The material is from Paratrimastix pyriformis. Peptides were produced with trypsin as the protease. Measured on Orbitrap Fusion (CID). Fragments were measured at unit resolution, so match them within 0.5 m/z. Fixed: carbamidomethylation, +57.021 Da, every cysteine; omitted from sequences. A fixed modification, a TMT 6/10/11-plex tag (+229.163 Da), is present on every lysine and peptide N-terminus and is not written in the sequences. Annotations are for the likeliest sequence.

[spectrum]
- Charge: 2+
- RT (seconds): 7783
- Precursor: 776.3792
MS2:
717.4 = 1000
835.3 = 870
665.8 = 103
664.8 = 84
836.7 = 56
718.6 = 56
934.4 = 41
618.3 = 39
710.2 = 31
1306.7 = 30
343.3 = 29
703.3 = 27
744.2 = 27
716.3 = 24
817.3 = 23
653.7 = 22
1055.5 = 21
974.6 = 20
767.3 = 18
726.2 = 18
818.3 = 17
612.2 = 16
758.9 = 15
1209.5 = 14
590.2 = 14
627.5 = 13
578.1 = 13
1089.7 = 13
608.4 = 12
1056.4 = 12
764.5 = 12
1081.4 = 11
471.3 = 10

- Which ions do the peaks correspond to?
  343.3 is b1; 471.3 is b3; 618.3 is b4; 717.4 is b5; 817.3 is y7-H2O; 835.3 is y7; 934.4 is y8; 1306.7 is b10

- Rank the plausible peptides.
  IGAFVPCDGCLN
Est. probability: 99%